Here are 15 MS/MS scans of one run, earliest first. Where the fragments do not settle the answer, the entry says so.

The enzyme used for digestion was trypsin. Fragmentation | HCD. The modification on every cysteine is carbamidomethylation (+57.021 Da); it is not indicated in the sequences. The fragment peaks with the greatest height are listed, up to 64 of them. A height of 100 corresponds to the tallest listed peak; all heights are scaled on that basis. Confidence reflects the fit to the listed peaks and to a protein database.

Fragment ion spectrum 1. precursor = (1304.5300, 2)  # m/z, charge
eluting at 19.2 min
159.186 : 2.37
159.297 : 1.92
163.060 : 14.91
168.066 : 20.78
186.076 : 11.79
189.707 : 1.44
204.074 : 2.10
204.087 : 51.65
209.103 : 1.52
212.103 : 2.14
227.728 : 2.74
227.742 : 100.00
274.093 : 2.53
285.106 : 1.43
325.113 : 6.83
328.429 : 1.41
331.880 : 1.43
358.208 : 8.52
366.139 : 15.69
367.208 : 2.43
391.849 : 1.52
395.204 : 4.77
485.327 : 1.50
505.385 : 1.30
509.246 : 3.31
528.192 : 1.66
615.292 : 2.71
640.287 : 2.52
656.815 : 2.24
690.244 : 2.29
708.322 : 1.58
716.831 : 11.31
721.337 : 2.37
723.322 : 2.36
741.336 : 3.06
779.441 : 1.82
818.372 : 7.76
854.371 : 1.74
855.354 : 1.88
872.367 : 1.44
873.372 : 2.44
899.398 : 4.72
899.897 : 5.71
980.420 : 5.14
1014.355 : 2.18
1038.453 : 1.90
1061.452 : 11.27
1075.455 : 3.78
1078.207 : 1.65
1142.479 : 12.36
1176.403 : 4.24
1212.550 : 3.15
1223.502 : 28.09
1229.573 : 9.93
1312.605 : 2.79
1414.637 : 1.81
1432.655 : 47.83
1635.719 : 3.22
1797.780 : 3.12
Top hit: SVAHN(HexNAc2Hex6)MTMPNK
Confidence in the match: good
Also possible: -
Fragment annotation:
168.066  ox HexNAc-2H2O
186.076  ox HexNAc-H2O
204.087  ox HexNAc
209.103  internal AH
212.103  internal PN
358.208  y3
366.139  ox HexHexNAc
367.208  a4
395.204  b4
509.246  b5
528.192  ox Hex2HexNAc
615.292  Y0^2
640.287  b6
716.831  Y1^2
721.337  y6
723.322  b7-18
741.336  b7
818.372  Y2^2
854.371  b8-18
855.354  b8-17
872.367  b8
899.398  Y3^2
899.897  Y3^2+i
980.420  Y4^2
1061.452  Y5^2
1229.573  Y0
1432.655  Y1
1797.780  Y3

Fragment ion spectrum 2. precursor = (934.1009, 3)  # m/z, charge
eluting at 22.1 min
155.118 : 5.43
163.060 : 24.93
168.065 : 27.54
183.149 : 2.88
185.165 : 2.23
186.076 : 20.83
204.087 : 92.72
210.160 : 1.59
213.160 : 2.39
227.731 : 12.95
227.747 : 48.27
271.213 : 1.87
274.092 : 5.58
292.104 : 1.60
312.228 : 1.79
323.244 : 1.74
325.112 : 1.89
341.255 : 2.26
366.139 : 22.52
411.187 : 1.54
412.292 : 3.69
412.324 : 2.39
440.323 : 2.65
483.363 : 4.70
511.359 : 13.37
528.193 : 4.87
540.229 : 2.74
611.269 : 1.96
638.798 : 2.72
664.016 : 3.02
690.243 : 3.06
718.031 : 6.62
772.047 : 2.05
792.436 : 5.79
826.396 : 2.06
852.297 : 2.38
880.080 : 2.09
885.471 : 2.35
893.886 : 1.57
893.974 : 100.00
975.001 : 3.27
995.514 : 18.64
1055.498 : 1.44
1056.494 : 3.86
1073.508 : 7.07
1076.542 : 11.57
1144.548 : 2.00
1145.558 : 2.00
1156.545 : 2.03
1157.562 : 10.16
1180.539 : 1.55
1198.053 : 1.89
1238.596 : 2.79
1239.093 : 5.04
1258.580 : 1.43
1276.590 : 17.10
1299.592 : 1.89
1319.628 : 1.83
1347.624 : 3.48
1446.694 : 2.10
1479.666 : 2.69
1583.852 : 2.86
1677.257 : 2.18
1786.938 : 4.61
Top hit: KVLVAPPSEEANTTK carrying about 1216 Da of N-glycan of unsettled composition
Confidence in the match: good
Also possible: -
Fragment annotation:
168.065  ox HexNAc-2H2O
185.165  internal VL-28
186.076  ox HexNAc-H2O
204.087  ox HexNAc
210.160  b2-18
213.160  internal VL
312.228  internal VLV
323.244  b3-18
341.255  b3
366.139  ox HexHexNAc
411.187  internal PPSE
440.323  b4
483.363  a5
511.359  b5
528.193  ox Hex2HexNAc
540.229  internal PPSEE
611.269  internal PPSEEA
664.016  Y2^3
718.031  Y3^3
772.047  Y4^3
792.436  Y0^2
893.974  Y1^2
995.514  Y2^2
1055.498  y10-18
1073.508  y10
1076.542  Y3^2
1144.548  y11
1145.558  y11+i
1157.562  Y4^2
1238.596  Y5^2
1239.093  Y5^2+i
1583.852  Y0
1786.938  Y1

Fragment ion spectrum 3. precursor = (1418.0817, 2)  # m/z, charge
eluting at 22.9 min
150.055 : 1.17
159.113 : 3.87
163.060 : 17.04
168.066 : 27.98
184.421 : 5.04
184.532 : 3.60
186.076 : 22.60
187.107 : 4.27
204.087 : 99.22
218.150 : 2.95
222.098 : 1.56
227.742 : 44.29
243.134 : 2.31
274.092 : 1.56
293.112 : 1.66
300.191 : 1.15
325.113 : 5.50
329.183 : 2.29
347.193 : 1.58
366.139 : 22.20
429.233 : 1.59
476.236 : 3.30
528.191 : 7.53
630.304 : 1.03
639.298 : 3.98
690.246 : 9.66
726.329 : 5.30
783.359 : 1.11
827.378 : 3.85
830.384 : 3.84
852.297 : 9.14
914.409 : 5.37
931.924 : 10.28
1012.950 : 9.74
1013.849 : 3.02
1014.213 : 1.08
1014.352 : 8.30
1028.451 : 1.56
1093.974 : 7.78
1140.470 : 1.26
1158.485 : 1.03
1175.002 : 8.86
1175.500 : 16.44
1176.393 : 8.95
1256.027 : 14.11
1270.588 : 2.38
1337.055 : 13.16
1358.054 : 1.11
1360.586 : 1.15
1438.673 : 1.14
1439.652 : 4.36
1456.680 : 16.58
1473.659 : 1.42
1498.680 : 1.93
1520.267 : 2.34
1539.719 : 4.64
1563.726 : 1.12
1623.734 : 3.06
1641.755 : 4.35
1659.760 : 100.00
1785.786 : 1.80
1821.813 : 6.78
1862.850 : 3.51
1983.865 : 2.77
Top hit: SVLEN(HexNAc2Hex6)STSYEEAK
Confidence in the match: good
Also possible: -
Fragment annotation:
159.113  a2
168.066  ox HexNAc-2H2O
186.076  ox HexNAc-H2O
187.107  b2
204.087  ox HexNAc
218.150  y2
243.134  internal LE
293.112  internal YE
300.191  b3
329.183  y3-18
347.193  y3
366.139  ox HexHexNAc
429.233  b4
476.236  y4
528.191  ox Hex2HexNAc
630.304  b6
639.298  y5
726.329  y6
827.378  y7
830.384  Y1^2
914.409  y8
931.924  Y2^2
1012.950  Y3^2
1028.451  y9
1093.974  Y4^2
1140.470  y10-17
1175.002  Y5^2
1175.500  Y5^2+i
1270.588  y11
1456.680  Y0
1659.760  Y1
1862.850  Y2

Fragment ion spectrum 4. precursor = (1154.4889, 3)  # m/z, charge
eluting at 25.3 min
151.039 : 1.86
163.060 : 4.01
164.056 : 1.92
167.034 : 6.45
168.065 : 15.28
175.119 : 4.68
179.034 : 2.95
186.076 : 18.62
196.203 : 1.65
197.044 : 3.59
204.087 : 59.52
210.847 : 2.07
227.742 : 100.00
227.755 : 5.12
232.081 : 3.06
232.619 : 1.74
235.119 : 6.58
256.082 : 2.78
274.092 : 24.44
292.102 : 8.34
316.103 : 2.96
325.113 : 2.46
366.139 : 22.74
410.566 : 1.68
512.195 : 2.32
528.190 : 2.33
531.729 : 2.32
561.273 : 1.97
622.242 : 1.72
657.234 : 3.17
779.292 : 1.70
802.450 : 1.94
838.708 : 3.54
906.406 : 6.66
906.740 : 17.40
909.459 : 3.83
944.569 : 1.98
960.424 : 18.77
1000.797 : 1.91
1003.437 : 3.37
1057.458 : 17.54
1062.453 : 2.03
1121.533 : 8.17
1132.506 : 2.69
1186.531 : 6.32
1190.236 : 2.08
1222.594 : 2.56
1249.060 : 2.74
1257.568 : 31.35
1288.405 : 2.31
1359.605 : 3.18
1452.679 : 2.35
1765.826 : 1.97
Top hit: no reliable match

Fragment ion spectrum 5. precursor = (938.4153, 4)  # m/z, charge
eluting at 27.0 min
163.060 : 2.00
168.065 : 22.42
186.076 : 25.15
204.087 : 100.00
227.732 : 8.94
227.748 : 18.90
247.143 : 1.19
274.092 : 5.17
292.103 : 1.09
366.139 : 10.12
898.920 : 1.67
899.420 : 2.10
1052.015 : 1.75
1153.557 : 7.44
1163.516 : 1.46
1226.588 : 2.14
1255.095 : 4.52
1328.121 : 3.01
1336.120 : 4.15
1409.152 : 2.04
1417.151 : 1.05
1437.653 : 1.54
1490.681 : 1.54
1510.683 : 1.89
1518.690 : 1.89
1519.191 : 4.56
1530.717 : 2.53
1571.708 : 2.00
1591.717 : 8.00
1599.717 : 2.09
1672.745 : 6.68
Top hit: unassigned

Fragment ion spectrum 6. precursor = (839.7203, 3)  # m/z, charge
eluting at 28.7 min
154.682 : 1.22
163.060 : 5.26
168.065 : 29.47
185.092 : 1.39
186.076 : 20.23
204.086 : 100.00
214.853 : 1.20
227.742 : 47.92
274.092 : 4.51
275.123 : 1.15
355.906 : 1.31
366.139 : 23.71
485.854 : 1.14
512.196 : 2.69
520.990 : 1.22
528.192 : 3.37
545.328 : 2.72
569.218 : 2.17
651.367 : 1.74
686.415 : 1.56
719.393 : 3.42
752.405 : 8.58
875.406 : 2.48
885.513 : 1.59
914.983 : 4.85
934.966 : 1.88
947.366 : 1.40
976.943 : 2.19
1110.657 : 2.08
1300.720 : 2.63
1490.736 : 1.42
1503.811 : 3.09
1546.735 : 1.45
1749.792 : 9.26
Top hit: none found

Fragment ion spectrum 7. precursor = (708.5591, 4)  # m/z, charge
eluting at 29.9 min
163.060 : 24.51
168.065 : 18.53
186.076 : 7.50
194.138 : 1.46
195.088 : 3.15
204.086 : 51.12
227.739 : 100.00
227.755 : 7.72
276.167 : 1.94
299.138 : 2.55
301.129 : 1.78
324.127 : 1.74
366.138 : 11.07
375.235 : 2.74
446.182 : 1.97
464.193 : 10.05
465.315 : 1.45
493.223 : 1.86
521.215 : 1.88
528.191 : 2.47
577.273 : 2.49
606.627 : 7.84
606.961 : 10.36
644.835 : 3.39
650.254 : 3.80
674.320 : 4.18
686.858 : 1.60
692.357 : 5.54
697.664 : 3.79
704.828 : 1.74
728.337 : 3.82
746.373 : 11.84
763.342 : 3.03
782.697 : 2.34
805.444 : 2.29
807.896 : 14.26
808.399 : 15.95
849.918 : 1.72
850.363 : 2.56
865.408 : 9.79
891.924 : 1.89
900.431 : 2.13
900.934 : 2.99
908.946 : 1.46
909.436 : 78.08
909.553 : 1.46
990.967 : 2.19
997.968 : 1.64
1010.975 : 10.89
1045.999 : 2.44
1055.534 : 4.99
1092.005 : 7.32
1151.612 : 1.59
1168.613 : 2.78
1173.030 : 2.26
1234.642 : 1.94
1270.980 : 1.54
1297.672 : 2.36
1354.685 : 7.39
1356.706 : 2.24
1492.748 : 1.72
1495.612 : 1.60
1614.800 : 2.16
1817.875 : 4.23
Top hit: YYHGELSYLN(HexNAc2Hex5)VTR
Confidence in the match: good
Also possible: -
Fragment annotation:
168.065  ox HexNAc-2H2O
186.076  ox HexNAc-H2O
195.088  internal HG
204.086  ox HexNAc
276.167  y2
299.138  a2
301.129  internal YH
366.138  ox HexHexNAc
375.235  y3
446.182  b3-18
464.193  b3
493.223  a4
521.215  b4
528.191  ox Hex2HexNAc
606.627  Y1^3
606.961  Y1^3+i
644.835  y11^2
650.254  b5
674.320  Y2^3
728.337  Y3^3
763.342  b6
807.896  Y0^2
808.399  Y0^2+i
909.436  Y1^2
1010.975  Y2^2
1092.005  Y3^2
1151.612  y10
1173.030  Y4^2
1614.800  Y0
1817.875  Y1

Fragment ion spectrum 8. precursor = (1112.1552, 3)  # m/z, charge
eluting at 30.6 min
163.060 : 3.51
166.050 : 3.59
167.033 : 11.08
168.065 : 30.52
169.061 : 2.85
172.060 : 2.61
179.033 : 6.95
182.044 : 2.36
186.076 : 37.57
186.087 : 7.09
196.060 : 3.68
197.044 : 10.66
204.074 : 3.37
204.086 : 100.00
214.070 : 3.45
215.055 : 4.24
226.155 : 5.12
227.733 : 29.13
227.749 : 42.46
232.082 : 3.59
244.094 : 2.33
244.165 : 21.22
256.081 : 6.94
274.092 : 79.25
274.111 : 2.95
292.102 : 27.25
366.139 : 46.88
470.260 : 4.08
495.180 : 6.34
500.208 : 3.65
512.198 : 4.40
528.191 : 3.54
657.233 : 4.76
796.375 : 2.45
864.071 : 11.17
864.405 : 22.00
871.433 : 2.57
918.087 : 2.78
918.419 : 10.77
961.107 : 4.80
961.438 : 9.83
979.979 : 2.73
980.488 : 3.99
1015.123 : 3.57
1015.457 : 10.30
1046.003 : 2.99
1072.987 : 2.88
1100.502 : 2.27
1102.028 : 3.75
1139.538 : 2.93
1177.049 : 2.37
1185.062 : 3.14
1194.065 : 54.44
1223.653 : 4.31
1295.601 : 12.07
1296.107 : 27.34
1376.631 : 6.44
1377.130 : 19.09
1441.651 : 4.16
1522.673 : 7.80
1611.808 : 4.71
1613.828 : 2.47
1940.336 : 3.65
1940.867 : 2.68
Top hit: unassigned

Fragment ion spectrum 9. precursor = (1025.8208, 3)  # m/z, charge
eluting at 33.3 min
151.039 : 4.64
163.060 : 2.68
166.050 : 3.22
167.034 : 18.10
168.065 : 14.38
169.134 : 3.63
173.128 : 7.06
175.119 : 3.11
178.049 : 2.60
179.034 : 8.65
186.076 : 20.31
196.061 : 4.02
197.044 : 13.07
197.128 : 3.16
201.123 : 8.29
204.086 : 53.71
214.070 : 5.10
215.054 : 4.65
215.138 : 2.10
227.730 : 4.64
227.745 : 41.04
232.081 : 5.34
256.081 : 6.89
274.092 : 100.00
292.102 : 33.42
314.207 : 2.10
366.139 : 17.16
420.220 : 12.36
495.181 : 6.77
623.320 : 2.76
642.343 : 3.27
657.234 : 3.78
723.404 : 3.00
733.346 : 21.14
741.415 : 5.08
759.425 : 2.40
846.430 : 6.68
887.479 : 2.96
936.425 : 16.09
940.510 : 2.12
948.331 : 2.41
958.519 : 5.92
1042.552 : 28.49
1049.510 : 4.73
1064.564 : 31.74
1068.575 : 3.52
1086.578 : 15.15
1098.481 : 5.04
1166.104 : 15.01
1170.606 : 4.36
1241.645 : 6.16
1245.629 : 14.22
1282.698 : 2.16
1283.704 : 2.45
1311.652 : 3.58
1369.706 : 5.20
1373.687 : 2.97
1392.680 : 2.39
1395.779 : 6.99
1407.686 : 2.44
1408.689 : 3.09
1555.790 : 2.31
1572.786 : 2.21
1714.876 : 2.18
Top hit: TVLTGTSVQAQPVLPTDSASR + O-linked sugar of composition HexNAc1Hex1NeuAc2 (+947.323 Da) (site open)
Confidence in the match: good
Also possible: -
Fragment annotation:
168.065  ox HexNAc-2H2O
169.134  internal PV-28
173.128  a2
175.119  y1
186.076  ox HexNAc-H2O
197.128  internal PV
201.123  b2
204.086  ox HexNAc
215.138  internal LT
274.092  ox NeuAc-H2O
292.102  ox NeuAc
314.207  b3
366.139  ox HexHexNAc
420.220  y4
642.343  b7-18
657.234  ox HexHexNAcNeuAc
733.346  y7
741.415  b8-18
759.425  b8
846.430  y8
887.479  b9
940.510  b10-18
958.519  b10
1042.552  y10
1064.564  Y0^2
1068.575  b11-18
1086.578  b11
1166.104  Y1^2
1170.606  y11
1241.645  y12
1282.698  b13
1283.704  b13+i
1369.706  y13
1395.779  b14

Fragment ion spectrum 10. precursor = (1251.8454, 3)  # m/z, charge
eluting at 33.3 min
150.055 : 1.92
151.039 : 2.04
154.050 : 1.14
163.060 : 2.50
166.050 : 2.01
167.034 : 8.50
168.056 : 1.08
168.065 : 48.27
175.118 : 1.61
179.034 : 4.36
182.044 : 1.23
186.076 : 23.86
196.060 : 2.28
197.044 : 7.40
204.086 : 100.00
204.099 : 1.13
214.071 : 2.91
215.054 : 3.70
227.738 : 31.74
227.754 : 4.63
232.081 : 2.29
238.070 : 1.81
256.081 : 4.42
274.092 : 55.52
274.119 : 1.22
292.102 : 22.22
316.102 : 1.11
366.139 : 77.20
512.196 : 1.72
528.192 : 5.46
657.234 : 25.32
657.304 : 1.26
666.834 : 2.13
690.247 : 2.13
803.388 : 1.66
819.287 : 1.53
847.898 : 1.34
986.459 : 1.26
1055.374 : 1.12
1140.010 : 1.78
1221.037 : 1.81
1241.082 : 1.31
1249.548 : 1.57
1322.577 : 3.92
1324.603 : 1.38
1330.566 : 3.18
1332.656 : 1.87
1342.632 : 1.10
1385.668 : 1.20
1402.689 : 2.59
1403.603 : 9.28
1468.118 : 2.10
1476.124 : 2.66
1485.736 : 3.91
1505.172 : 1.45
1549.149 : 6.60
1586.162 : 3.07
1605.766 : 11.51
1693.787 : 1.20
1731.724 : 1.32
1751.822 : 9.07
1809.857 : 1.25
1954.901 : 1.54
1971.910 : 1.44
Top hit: unidentified

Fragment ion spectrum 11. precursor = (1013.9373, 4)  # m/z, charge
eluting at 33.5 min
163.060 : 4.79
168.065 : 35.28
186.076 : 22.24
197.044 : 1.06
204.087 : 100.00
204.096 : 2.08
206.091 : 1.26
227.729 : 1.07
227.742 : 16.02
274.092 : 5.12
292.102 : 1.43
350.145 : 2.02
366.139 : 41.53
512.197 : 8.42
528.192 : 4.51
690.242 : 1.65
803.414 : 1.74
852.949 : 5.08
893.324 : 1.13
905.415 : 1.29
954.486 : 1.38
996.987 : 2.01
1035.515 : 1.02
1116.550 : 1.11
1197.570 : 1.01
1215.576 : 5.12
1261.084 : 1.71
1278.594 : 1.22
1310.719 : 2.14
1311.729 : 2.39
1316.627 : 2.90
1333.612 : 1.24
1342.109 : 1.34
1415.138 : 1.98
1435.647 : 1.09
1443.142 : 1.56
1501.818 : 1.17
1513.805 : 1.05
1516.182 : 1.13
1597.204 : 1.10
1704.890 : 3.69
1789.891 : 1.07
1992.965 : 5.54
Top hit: FLN(HexNAc5Hex5Fuc1NeuAc1)VTPNVEVNVECR
Confidence in the match: good
Also possible: -
Fragment annotation:
168.065  ox HexNAc-2H2O
186.076  ox HexNAc-H2O
204.087  ox HexNAc
274.092  ox NeuAc-H2O
292.102  ox NeuAc
366.139  ox HexHexNAc
512.197  ox HexHexNAcFuc
528.192  ox Hex2HexNAc
905.415  y7
996.987  Y1^2
1197.570  y10-18
1215.576  y10
1316.627  y11
1789.891  Y0
1992.965  Y1

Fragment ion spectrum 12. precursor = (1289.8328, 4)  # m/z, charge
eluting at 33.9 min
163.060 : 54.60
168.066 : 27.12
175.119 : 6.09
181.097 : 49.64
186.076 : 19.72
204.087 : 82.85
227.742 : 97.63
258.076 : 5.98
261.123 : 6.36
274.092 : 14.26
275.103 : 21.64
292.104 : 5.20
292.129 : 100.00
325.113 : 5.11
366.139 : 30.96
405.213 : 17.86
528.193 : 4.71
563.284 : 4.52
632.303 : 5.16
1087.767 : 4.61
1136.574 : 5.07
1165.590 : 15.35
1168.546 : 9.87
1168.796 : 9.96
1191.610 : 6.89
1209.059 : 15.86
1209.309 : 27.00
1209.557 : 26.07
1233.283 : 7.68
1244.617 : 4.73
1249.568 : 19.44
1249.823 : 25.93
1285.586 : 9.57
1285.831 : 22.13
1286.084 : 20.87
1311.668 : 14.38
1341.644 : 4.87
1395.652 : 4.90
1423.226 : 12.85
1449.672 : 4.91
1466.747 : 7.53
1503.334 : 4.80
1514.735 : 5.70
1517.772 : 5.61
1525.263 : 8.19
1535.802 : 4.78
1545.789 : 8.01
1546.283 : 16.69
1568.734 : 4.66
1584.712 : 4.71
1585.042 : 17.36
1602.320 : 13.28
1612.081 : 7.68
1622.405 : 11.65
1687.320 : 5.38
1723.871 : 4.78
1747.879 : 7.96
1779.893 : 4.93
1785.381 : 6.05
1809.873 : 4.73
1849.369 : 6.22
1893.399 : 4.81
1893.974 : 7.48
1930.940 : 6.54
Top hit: YQLGTSPYVYQLTTRPVTDGQPHSVNITR carrying about 1865 Da of N-glycan of unsettled composition
Confidence in the match: good
Also possible: -
Fragment annotation:
168.066  ox HexNAc-2H2O
175.119  y1
186.076  ox HexNAc-H2O
204.087  ox HexNAc
275.103  b2-17
292.129  b2
366.139  ox HexHexNAc
405.213  b3
528.193  ox Hex2HexNAc
563.284  b5
632.303  b6-18
1165.590  Y1^3
1191.610  y21^2
1233.283  Y2^3
1514.735  b13
1747.879  Y1^2

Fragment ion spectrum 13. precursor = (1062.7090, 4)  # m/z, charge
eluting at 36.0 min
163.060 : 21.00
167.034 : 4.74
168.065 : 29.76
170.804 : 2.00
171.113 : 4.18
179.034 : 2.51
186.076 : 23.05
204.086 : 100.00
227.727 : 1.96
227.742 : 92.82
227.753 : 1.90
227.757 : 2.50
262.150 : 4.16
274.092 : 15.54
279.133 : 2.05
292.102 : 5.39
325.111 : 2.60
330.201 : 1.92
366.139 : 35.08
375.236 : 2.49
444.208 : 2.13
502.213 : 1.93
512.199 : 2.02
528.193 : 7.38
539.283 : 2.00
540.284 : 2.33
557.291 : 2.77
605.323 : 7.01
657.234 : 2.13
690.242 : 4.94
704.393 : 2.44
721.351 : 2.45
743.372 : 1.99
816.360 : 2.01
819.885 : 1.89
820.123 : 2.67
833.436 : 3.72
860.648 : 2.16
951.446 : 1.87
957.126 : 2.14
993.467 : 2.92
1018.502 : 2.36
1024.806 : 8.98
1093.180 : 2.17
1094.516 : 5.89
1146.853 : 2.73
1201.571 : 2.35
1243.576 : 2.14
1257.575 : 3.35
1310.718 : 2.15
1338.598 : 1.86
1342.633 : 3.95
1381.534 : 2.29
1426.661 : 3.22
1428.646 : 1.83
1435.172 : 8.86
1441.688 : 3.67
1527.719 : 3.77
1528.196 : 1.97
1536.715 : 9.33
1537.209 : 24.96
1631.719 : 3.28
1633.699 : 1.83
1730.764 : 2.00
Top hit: GIASLTM(ox)DTHEAVVGNYTCEVTELSR, glycosylated (about 1378 Da of glycan, composition uncertain)
Confidence in the match: good
Also possible: -
Fragment annotation:
168.065  ox HexNAc-2H2O
171.113  b2
186.076  ox HexNAc-H2O
204.086  ox HexNAc
262.150  y2
366.139  ox HexHexNAc
375.236  y3
528.193  ox Hex2HexNAc
605.323  y5
704.393  y6
721.351  b14^2
833.436  y7
957.126  Y0^3
993.467  y8
1024.806  Y1^3
1094.516  y9
1243.576  b12
1257.575  y10
1342.633  b13
1428.646  y12
1435.172  Y0^2
1441.688  b14
1527.719  y13
1536.715  Y1^2
1537.209  Y1^2+i

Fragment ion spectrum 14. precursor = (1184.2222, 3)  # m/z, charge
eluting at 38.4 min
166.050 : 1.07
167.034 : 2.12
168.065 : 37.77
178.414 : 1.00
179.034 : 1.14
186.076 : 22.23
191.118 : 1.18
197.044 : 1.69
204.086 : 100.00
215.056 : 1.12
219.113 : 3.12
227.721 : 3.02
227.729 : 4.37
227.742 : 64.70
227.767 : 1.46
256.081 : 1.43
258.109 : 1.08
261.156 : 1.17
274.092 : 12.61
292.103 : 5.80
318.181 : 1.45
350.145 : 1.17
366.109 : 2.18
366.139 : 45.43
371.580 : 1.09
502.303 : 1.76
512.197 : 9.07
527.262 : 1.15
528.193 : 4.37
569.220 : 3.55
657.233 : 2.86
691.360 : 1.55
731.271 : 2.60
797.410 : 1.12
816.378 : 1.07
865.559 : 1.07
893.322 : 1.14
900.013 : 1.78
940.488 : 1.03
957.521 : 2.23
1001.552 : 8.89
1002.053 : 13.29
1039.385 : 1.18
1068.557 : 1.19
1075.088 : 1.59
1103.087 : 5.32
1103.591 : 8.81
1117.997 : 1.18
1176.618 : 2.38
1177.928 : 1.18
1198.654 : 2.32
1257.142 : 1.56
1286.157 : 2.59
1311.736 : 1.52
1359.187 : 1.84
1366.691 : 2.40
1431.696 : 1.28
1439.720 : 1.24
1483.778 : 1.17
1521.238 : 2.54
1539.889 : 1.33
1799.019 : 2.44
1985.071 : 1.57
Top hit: FAVLANNNLQILNINK plus an N-glycan near 1752 Da; its composition is open
Confidence in the match: good
Also possible: -
Fragment annotation:
168.065  ox HexNAc-2H2O
186.076  ox HexNAc-H2O
191.118  a2
204.086  ox HexNAc
219.113  b2
261.156  y2
274.092  ox NeuAc-H2O
292.103  ox NeuAc
318.181  b3
366.139  ox HexHexNAc
502.303  b5
528.193  ox Hex2HexNAc
657.233  ox HexHexNAcNeuAc
900.013  Y0^2
940.488  b9-17
957.521  b9
1001.552  Y1^2
1002.053  Y1^2+i
1068.557  b10-17
1103.087  Y2^2
1103.591  Y2^2+i
1198.654  b11
1311.736  b12
1799.019  Y0

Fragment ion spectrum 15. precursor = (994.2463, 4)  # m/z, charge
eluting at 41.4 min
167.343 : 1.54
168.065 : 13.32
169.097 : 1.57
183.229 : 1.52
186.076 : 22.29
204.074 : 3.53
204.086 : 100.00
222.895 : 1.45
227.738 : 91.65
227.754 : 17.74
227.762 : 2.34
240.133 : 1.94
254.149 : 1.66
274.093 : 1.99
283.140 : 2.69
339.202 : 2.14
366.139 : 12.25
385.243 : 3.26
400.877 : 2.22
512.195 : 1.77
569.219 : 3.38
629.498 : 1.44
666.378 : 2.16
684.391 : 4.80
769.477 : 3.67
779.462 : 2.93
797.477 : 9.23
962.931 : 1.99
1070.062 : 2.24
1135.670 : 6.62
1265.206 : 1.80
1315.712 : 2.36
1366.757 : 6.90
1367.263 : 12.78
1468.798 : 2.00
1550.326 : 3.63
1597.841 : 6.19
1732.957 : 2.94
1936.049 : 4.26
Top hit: none found